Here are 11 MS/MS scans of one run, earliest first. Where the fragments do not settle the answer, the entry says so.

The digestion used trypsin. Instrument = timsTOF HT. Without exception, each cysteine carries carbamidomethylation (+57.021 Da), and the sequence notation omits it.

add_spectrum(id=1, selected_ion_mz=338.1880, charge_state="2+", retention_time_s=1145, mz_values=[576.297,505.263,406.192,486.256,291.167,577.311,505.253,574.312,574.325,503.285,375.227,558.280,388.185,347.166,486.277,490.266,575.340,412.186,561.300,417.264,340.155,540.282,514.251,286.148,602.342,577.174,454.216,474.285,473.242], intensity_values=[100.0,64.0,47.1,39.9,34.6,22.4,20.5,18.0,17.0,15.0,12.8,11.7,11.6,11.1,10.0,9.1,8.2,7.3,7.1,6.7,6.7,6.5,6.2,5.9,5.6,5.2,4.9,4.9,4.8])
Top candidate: VAVDSGK (0.85)
Chemical formula: C28H50N8O11; Bonds covered: 4 of 6; Observed mass: 674.361 Da
Matched peaks: 291.167: y3; 406.192: y4; 505.263: y5; 576.297: y6; 388.185: y4-H2O; 558.280: y6-H2O

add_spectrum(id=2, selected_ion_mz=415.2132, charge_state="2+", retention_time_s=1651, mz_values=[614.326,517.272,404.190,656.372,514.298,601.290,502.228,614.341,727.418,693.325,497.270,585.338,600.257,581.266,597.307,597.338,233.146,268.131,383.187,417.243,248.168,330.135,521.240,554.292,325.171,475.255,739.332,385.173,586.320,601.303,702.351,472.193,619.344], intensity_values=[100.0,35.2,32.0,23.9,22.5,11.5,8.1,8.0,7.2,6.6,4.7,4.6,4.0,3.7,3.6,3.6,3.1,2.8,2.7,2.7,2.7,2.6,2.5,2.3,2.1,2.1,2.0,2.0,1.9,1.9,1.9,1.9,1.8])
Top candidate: TNPLGDGR (0.45)
Observed mass: 828.412 Da
Matched peaks: 404.190: y4; 517.272: y5; 614.326: y6; 330.135: y3-NH3; 597.307: y6-NH3; 581.266: b6-NH3

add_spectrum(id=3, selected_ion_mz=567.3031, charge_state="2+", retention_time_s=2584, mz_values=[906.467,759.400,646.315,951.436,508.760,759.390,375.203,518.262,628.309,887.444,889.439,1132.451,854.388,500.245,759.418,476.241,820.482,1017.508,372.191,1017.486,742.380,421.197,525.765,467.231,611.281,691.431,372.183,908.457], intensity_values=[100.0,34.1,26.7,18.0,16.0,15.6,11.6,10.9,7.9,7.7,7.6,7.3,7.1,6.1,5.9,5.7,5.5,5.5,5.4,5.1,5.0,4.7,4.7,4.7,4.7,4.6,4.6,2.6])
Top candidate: VQFLEQQNK (0.80)
Observed mass: 1132.592 Da
Matched peaks: 646.315: y5; 759.400: y6; 906.467: y7; 375.203: b3; 372.191: y3-NH3; 500.245: y4-NH3; 628.309: y5-H2O; 742.380: y6-NH3; 889.439: y7-NH3; 1017.508: y8-NH3; 508.760: y8-H2O++; 518.262: internal QFLE

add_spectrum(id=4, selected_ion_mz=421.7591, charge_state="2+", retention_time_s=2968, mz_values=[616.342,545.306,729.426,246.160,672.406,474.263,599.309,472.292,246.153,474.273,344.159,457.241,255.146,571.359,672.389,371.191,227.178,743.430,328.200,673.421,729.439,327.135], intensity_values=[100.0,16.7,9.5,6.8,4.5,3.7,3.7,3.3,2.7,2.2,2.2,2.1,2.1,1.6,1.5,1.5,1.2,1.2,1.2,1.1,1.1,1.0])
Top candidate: LIAALDAR (0.95)
Chemical formula: C37H67N11O11; Bonds covered: 5 of 7; Observed mass: 841.504 Da
Matched peaks: 246.153: y2; 474.263: y4; 545.306: y5; 616.342: y6; 729.426: y7; 227.178: b2; 344.159: y3-NH3; 457.241: y4-NH3; 599.309: y6-NH3; 371.191: internal AALD

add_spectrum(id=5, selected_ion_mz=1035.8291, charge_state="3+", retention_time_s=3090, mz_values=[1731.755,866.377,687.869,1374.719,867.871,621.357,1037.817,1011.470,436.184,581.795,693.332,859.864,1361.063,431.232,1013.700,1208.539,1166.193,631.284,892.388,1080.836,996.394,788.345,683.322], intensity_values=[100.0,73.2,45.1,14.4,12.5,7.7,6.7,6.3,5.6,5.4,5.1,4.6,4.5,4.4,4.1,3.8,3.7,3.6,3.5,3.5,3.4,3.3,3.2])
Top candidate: none found
Observed mass: 3104.465 Da

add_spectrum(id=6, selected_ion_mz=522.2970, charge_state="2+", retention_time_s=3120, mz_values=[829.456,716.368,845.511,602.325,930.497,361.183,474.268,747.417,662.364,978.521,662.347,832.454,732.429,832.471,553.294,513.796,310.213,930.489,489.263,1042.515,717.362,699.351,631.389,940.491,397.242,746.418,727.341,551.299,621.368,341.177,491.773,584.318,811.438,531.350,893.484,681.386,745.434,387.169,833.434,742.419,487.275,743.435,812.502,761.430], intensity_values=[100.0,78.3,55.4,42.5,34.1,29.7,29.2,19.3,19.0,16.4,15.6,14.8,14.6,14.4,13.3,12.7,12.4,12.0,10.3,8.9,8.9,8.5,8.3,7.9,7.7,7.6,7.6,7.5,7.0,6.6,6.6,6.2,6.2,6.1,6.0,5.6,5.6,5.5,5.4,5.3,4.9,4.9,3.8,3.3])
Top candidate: LTLNQLGER (0.99)
Chemical formula: C44H78N14O15; Bonds covered: 6 of 8; Observed mass: 1042.579 Da
Matched peaks: 361.183: y3; 474.268: y4; 602.325: y5; 716.368: y6; 829.456: y7; 930.497: y8; 584.318: y5-H2O; 811.438: y7-H2O; 310.213: b3-H2O; 553.294: b5-NH3

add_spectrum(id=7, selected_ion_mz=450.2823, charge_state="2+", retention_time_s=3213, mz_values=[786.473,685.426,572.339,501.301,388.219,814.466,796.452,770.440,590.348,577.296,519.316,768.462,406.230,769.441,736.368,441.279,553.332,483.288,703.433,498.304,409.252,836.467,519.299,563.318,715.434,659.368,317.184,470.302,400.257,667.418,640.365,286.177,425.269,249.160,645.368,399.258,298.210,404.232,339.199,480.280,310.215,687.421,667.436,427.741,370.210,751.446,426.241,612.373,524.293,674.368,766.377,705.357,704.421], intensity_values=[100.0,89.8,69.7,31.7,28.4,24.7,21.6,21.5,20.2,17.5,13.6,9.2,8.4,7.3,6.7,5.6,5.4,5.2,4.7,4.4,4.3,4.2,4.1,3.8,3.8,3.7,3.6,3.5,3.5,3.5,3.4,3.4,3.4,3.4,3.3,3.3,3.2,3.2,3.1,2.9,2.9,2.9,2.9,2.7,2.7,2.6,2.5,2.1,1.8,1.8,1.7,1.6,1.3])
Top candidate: no peptide assigned
Observed mass: 898.550 Da

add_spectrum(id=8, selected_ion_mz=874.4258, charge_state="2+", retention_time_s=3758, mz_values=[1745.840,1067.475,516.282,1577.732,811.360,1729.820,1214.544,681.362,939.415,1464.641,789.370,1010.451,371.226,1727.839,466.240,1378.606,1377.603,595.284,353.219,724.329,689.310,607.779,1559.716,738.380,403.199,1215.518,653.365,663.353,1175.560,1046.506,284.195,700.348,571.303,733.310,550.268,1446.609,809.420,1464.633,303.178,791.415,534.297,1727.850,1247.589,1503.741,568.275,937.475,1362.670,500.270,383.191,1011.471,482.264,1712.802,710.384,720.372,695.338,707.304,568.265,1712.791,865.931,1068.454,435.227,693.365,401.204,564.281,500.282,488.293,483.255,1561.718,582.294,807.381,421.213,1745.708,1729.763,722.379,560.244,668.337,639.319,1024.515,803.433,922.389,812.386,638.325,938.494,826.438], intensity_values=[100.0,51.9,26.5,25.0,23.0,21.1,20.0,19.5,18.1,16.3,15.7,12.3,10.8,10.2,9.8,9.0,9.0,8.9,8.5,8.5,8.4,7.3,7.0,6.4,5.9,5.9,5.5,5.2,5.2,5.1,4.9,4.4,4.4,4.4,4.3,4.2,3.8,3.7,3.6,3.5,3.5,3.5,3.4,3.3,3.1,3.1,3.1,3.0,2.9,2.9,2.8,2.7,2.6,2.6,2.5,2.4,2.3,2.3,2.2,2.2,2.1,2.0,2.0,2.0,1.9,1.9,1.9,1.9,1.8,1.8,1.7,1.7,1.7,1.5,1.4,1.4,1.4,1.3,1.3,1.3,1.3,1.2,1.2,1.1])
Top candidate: no peptide assigned
Observed mass: 1746.837 Da

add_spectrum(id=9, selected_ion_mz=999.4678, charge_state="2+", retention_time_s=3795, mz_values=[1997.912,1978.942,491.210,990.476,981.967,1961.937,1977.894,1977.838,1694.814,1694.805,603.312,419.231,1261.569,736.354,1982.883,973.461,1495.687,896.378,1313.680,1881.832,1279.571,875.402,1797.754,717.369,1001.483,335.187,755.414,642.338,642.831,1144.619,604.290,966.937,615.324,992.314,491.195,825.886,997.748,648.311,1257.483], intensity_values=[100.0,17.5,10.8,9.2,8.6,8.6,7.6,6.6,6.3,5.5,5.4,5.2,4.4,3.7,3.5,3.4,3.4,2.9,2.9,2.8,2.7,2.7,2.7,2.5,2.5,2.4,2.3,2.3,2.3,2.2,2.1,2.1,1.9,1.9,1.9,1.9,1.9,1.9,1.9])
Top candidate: unidentified
Observed mass: 1996.921 Da

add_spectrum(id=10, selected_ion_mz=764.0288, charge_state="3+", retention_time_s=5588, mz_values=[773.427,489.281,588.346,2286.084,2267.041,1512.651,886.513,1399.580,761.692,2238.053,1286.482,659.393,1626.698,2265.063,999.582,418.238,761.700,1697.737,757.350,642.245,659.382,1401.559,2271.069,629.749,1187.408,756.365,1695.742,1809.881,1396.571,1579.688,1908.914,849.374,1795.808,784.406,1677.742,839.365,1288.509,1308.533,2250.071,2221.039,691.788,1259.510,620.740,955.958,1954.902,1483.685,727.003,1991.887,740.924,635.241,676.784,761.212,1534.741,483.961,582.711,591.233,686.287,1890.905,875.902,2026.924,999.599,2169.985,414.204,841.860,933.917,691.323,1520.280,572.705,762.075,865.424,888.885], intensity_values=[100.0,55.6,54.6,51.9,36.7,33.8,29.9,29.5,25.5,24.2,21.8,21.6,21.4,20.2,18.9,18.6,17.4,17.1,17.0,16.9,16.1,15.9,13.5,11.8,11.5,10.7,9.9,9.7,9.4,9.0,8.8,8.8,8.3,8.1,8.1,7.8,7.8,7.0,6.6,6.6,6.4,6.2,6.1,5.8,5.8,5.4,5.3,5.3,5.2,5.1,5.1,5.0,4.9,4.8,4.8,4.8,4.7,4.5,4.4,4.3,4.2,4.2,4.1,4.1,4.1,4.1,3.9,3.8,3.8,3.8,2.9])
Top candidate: none found
Observed mass: 2289.065 Da

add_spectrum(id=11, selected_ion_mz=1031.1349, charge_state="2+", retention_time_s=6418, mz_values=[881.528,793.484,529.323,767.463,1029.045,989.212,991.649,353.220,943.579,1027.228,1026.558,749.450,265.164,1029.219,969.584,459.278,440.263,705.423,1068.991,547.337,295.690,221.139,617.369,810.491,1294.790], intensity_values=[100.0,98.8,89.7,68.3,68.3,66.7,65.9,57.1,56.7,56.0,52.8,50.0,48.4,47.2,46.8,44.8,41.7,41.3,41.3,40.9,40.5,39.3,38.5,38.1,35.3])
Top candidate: no confident match
Observed mass: 2060.255 Da